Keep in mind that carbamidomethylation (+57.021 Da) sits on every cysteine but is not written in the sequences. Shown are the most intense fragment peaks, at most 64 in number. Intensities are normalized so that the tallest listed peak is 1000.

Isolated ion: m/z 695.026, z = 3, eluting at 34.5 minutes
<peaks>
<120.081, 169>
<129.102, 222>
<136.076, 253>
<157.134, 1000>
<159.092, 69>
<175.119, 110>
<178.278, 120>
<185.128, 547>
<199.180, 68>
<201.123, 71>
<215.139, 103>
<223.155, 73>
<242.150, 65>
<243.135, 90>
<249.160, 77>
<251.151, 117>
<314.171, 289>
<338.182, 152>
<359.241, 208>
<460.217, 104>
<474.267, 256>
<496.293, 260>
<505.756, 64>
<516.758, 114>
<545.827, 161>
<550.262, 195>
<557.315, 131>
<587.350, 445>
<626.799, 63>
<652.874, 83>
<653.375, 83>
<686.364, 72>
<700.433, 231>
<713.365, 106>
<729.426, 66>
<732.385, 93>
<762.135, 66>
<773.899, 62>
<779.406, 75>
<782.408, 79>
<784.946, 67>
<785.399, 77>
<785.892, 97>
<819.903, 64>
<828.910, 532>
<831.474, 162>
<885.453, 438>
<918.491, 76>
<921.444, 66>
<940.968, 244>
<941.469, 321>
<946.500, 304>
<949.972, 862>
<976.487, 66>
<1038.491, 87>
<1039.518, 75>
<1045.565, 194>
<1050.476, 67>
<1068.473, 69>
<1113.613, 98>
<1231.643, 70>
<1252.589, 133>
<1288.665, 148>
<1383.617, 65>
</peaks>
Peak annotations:
y1+	175.12
y3+	359.24
y4+	474.27
y5+	587.35
y6+	700.43
y7+	831.47
y8+	946.50
y9+	1045.57
y10+	1231.64
y11+	1288.67
y12++	713.37
y14++	785.40
y15++	828.91
y16++	885.45
y17++	949.97
b2+	185.13
b3+	314.17
b10+	1038.49
b12+	1252.59
b12++	626.80
b13+	1383.62
y15-H2O++	819.90
y17-H2O++	940.97
y17-NH3++	941.47
a2+	157.13
IS internal	201.12
IE-CO internal	215.14
IE internal	243.14
imm W	159.09
Assignment: AIEISGSHGWVDMLIDIAR
Chance of being right: 0.99
Monoisotopic mass: 2082.0568 Da
Explained intensity: 66%
From protein: Intraflagellar transport protein 122 homolog (Ift122, Q6NWV3)
Observed mass: 2082.056 Da
Residues whose order the peaks leave open: A1-I2, G6-S7, I17-A18

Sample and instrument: Sample from Mus musculus. Conditions of this sample: material: chromatoid body from testis; genotype: control (Smg6 floxed, Ngn3-Cre negative); extract: DDX4 immunoprecipitation (chromatoid body isolation). Proteolytic enzyme: trypsin. Fragmentation was carried out by HCD, with LTQ Orbitrap Elite as the instrument.